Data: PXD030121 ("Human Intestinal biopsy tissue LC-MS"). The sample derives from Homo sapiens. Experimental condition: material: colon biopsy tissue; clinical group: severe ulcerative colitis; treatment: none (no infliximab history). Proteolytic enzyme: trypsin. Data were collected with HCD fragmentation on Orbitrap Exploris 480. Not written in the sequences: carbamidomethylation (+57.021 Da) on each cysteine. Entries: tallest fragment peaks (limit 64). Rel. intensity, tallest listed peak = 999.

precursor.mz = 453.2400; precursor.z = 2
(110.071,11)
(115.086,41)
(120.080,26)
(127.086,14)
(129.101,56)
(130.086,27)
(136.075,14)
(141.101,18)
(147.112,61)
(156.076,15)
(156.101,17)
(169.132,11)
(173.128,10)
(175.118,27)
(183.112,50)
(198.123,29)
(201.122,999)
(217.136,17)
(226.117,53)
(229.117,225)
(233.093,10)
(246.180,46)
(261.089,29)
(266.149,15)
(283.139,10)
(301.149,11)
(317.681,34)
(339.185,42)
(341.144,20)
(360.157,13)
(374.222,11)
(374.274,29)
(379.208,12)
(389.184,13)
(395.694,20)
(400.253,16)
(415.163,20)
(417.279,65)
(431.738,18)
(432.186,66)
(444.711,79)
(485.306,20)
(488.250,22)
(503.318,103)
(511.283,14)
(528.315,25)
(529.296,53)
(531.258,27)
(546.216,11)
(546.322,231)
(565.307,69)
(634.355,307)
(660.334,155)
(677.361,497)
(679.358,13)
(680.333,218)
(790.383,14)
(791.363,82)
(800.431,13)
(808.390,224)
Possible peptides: {"DLMEK[Carbamyl]VK": "fairly high"}
Mods: carbamylation on K5
Error: -3.7 ppm
Matched intensity: 61%
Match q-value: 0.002
Source protein: Apolipoprotein A-II (APOA2, P02652)
Residues: 47-53
Peak identities: 147.112 [y1 +K], 246.180 [y2 +V], 417.279 [y3 +K[Carbamyl]], 546.322 [y4 +E], 677.361 [y5 +M], 339.185 [y5²⁺], 229.117 [b2 +DL], 360.157 [b3 +M], 129.101 [y1-H2O], 130.086 [y1-NH3], 400.253 [y3-NH3], 528.315 [y4-H2O], 529.296 [y4-NH3], 660.334 [y5-NH3], 201.122 [a2], 233.093 [internal-ME-CO], 261.089 [internal-ME], 283.139 [internal-EK[Carbamyl]-H2O], 301.149 [internal-EK[Carbamyl]], 432.186 [internal-MEK[Carbamyl]], 531.258 [internal-MEK[Carbamyl]V]